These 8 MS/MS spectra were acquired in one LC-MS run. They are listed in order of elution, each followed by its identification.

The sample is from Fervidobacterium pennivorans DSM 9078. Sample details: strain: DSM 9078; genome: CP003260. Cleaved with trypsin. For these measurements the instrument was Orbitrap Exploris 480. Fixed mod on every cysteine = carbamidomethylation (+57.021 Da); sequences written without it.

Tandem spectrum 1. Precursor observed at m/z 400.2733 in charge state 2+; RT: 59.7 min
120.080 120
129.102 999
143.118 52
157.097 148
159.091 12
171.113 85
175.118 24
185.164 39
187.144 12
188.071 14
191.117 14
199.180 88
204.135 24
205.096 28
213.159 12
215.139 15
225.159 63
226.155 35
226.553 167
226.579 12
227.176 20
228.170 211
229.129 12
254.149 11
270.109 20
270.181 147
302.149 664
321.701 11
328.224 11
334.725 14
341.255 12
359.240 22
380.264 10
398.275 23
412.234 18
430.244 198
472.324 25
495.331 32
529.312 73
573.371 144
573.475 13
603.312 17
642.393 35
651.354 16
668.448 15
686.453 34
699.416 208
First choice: ILTLLAR
Probability correct: 0.90
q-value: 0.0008; Order not shown by the fragments: L5-A6
Identified fragments: y1 (175.118) | y3 (359.240) | y4 (472.324) | y5 (573.371) | y6 (686.453) | b2 (227.176) | b3 (328.224) | y2-NH3 (229.129) | y6-H2O (668.448) | y6-H2O^2 (334.725) | a2 (199.180)

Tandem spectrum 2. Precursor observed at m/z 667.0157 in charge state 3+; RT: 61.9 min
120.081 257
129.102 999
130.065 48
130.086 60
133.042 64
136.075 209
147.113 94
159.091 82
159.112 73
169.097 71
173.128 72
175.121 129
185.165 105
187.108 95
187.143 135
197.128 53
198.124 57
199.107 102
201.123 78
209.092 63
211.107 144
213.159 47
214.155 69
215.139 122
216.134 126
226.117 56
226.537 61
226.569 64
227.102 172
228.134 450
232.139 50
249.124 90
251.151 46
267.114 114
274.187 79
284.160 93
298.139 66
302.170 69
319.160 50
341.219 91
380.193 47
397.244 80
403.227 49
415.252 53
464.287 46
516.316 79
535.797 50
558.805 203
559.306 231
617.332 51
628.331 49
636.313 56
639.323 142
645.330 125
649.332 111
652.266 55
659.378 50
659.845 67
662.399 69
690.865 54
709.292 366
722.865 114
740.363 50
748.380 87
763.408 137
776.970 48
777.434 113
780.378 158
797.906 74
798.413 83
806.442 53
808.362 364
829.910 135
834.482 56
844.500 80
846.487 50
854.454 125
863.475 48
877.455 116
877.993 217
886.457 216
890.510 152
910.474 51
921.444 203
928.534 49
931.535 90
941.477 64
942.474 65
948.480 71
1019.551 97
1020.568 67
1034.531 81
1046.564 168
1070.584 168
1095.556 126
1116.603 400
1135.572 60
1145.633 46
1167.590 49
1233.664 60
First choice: VQLVDFGTFEVKKM[Oxidation]EGR
Probability correct: 0.99
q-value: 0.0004; Order not shown by the fragments: V1-Q2, G7-E10, V11-K12, K13-E15
Identified fragments: y1 (175.121) | y2 (232.139) | y5 (636.313) | y7 (863.475) | y11^2 (649.332) | y12^2 (722.865) | y13^2 (780.378) | y14^2 (829.910) | y15^2 (886.457) | b2 (228.134) | b3 (341.219) | y11-CH4SO (1233.664) | y11-CH4SO^2 (617.332) | y12-CH4SO^2 (690.865) | y13-CH4SO^2 (748.380) | y15-CH4SO^2 (854.454) | y15-H2O^2 (877.455) | y16-H2O^2 (941.477) | b2-NH3 (211.107) | immonium F (120.081)

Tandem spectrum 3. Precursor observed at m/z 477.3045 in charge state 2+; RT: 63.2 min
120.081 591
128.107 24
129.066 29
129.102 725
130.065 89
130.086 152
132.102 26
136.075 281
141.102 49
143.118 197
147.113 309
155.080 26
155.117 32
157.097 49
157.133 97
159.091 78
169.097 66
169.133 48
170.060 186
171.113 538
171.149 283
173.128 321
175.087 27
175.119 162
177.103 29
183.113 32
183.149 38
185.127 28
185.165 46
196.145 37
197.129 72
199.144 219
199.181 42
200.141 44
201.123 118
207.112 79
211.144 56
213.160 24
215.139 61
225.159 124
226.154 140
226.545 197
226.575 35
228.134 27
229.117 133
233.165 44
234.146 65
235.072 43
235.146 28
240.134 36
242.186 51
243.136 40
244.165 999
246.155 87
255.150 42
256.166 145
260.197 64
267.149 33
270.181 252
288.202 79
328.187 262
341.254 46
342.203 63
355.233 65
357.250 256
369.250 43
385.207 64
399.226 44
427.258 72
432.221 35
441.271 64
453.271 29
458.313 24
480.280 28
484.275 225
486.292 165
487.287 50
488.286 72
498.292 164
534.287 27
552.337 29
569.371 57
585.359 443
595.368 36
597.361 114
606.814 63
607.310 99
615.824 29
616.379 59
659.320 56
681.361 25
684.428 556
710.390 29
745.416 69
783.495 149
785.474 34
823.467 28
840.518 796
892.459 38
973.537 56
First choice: IGVVVELPK
Probability correct: 0.99
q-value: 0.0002; Order not shown by the fragments: none
Identified fragments: y1 (147.113) | y2 (244.165) | y3 (357.250) | y4 (486.292) | y5 (585.359) | y6 (684.428) | y7 (783.495) | y8 (840.518) | b2 (171.113) | b3 (270.181) | b4 (369.250) | b6 (597.361) | y1-H2O (129.102) | y1-NH3 (130.086) | y2-H2O (226.154) | a2 (143.118) | a3 (242.186) | a4 (341.254) | int. GV (157.097) | int. VV-CO (171.149) | int. LP-CO (183.149) | int. VV (199.144) | int. VE-CO (201.123) | int. LP (211.144) | int. VE (229.117) | int. GVV (256.166) | int. VVE (328.187) | int. VEL (342.203) | int. GVVV (355.233) | int. VVEL (441.271)

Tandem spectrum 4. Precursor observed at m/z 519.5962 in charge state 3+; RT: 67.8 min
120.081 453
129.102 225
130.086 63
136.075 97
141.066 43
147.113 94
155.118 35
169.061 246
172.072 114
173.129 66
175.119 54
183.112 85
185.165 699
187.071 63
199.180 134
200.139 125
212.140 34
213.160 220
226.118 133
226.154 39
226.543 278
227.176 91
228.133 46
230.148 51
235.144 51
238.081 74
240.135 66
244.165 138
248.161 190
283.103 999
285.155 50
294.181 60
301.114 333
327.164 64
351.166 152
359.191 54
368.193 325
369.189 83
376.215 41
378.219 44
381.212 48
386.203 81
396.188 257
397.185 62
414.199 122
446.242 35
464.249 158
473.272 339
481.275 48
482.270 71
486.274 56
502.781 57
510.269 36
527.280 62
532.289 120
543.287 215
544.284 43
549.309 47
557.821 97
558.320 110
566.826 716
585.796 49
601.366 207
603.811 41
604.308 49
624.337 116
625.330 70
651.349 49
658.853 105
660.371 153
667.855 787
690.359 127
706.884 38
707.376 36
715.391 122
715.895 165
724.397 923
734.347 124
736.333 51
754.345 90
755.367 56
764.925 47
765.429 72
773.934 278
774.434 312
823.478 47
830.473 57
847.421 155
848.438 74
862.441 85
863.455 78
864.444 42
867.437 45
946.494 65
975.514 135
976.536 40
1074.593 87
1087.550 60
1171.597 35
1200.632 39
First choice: KAFYDELFGGNAPK
Probability correct: 0.90
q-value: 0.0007; Order not shown by the fragments: K1-A2, F3-Y4, D5-E6, G10-A12
Identified fragments: y1 (147.113) | y2 (244.165) | y5 (486.274) | y6 (543.287) | y7 (690.359) | b2 (200.139) | b4 (510.269) | b6 (754.345) | b7 (867.437) | y1-H2O (129.102) | y1-NH3 (130.086) | y2-H2O (226.154) | b2-NH3 (183.112) | b6-H2O (736.333) | immonium F (120.081) | immonium Y (136.075)

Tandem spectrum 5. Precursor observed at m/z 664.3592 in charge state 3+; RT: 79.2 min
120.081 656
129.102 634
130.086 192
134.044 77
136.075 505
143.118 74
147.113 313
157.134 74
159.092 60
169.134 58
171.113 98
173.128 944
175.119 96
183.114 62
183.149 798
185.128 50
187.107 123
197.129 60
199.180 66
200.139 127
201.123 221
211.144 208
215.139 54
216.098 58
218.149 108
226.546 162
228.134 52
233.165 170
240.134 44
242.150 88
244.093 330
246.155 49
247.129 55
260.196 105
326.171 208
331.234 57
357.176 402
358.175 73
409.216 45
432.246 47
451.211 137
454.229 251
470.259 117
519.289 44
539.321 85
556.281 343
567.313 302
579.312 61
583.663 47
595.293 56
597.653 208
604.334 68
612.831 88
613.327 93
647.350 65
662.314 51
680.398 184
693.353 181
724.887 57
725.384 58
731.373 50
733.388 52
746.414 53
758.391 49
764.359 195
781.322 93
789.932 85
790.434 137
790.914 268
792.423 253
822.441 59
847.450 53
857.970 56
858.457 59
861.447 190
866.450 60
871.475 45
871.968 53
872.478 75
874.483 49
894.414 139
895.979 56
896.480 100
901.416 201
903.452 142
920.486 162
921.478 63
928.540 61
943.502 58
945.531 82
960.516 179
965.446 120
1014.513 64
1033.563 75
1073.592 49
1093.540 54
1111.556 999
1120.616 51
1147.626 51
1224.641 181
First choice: SLPIDQIIPLHCSGELAK
Probability correct: 0.99
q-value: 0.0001; Order not shown by the fragments: S1-L2, Q6-I7, S13-E15
Identified fragments: y1 (147.113) | y2 (218.149) | y3 (331.234) | y6 (604.334) | y7 (764.359) | y8 (901.416) | y8^2 (451.211) | y9 (1014.513) | y10 (1111.556) | y10^2 (556.281) | y11 (1224.641) | y11^2 (612.831) | y13^2 (733.388) | y14^2 (790.914) | y15^2 (847.450) | y16^2 (895.979) | y16^3 (597.653) | b2 (201.123) | y1-H2O (129.102) | y1-NH3 (130.086) | y10-H2O (1093.540) | y13-NH3^2 (724.887) | y17-H2O^2 (943.502) | b2-H2O (183.114) | a2 (173.128) | int. PID (326.171) | int. IDQ (357.176) | int. PIDQ (454.229) | int. IDQI (470.259) | int. PIDQI (567.313) | int. PIDQII (680.398) | y11^2+i (613.327) | y13-NH3^2+i (725.384) | y16^2+i (896.480)
Further peaks fit a co-eluting peptide: AKYGVQVDVIQVNFGDIK/3 at m/z 665.03, with b2 (200.139) | y2 (260.196) | y4 (432.246) | b5 (519.289) | y5 (579.312) | b6 (647.350) | y6 (693.353) | b7 (746.414) | y7 (792.423) | b8 (861.447) | y8 (920.486) | b9 (960.516) | y9 (1033.563) | b10 (1073.592)

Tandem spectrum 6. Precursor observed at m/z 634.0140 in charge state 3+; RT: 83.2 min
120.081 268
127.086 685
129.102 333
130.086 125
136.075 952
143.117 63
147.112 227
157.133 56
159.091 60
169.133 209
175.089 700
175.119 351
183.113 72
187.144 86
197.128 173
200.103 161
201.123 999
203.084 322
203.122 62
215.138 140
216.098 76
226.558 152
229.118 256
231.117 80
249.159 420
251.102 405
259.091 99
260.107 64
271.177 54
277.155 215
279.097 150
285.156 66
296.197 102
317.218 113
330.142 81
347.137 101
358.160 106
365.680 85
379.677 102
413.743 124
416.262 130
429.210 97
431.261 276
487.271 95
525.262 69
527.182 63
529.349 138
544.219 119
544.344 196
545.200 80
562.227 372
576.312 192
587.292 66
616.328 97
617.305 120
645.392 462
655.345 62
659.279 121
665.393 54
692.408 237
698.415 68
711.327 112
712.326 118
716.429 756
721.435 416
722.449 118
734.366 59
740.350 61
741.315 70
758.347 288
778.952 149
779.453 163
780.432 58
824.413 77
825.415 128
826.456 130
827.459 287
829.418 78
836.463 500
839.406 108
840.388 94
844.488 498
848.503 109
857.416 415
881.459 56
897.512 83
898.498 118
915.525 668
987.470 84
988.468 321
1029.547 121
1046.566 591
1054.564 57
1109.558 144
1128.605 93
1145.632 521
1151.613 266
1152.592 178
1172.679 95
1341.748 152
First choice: DLDDIRPGGLGVYIIQR
Probability correct: 0.99
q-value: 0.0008; Order not shown by the fragments: D1-L2, I5-R6, G8-L10, I15-Q16
Identified fragments: y1 (175.119) | y3 (416.262) | y4 (529.349) | y5 (692.408) | y7 (848.503) | y11 (1172.679) | y13^2 (721.435) | y14^2 (778.952) | y15^2 (836.463) | b2 (229.118) | b7 (825.415) | b11 (1109.558) | y15-H2O^2 (827.459) | b6-NH3 (711.327) | a2 (201.123) | int. GGLG (285.156) | immonium Y (136.075) | y14^2+i (779.453)

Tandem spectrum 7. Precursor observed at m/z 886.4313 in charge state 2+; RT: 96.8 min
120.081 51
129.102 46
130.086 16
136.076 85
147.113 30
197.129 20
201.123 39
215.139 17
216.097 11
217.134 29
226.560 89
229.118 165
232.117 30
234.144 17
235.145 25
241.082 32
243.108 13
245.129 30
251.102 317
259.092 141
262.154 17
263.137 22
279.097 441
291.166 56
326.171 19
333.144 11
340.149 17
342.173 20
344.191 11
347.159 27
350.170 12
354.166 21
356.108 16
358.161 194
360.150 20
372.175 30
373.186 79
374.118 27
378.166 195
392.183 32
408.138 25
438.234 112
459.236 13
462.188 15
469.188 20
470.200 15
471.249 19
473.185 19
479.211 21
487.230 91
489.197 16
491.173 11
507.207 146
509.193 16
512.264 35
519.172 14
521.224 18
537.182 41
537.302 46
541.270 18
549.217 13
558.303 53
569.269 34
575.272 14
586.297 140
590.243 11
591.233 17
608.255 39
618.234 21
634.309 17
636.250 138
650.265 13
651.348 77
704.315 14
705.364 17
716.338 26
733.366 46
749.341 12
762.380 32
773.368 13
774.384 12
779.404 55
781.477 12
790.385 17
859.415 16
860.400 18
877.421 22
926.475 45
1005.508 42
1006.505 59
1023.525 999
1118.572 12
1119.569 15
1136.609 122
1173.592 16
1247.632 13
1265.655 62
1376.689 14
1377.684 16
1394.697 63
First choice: DYVEEIPFQNVFGSK
Probability correct: 0.99
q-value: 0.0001; Order not shown by the fragments: D1-Y2
Identified fragments: y1 (147.113) | y2 (234.144) | y3 (291.166) | y4 (438.234) | y5 (537.302) | y6 (651.348) | y7 (779.404) | y8 (926.475) | y9 (1023.525) | y9^2 (512.264) | y10 (1136.609) | y11 (1265.655) | y12 (1394.697) | b2 (279.097) | b3 (378.166) | b4 (507.207) | b5 (636.250) | b6 (749.341) | y1-H2O (129.102) | y1-NH3 (130.086) | y7-NH3 (762.380) | y9-H2O (1005.508) | y9-NH3 (1006.505) | y11-H2O (1247.632) | y12-H2O (1376.689) | b4-H2O (489.197) | b5-H2O (618.234) | a2 (251.102) | a3 (350.170) | a4 (479.211) | a5 (608.255) | prec-H2O^2 (877.421) | int. VE-CO (201.123) | int. PF-CO (217.134) | int. VE (229.118) | int. YV-CO (235.145) | int. EE-H2O (241.082) | int. QN (243.108) | int. PF (245.129) | int. EE (259.092) | int. YV (263.137) | int. VEE-H2O (340.149) | int. EEI-H2O (354.166) | int. VEE (358.161) | int. EEI (372.175) | int. PFQ (373.186) | int. YVE (392.183) | int. PFQN (487.230) | int. YVEE (521.224) | int. PFQNV (586.297) | int. PFQNVF (733.366) | immonium F (120.081) | immonium Y (136.076) | y12-H2O+i (1377.684)

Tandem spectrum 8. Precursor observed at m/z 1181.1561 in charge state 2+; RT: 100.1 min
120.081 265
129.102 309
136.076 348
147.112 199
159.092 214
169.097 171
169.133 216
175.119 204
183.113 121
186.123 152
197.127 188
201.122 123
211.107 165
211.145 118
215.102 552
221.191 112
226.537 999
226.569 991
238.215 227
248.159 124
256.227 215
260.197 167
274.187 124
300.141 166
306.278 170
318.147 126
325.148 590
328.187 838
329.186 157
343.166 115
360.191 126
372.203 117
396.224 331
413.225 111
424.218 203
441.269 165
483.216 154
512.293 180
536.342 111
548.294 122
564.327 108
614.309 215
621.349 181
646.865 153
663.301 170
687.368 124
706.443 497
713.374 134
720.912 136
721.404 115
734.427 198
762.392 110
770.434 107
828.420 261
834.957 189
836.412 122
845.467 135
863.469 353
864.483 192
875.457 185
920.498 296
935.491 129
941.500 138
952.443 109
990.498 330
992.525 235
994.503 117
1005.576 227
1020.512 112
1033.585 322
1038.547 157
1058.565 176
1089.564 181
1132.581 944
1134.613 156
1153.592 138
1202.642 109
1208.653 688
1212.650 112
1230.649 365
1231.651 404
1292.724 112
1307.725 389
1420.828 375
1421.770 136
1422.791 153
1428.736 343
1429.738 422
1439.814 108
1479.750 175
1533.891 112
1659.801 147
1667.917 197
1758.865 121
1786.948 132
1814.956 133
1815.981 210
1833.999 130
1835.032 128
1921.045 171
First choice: DVLLSGGDALLVGIEMLEYILK
Probability correct: 0.99
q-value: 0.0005; Order not shown by the fragments: D1-V2, G6-A9, G13-I14, E15-E18, Y19-I20
Identified fragments: y1 (147.112) | y2 (260.197) | y4 (536.342) | y8 (1038.547) | y10 (1208.653) | y11 (1307.725) | y12 (1420.828) | y13 (1533.891) | y17 (1833.999) | y18 (1921.045) | b2 (215.102) | b3 (328.187) | b4 (441.269) | b9 (828.420) | b10 (941.500) | y1-H2O (129.102) | y9-NH3 (1134.613) | y17-H2O (1815.981) | immonium Y (136.076)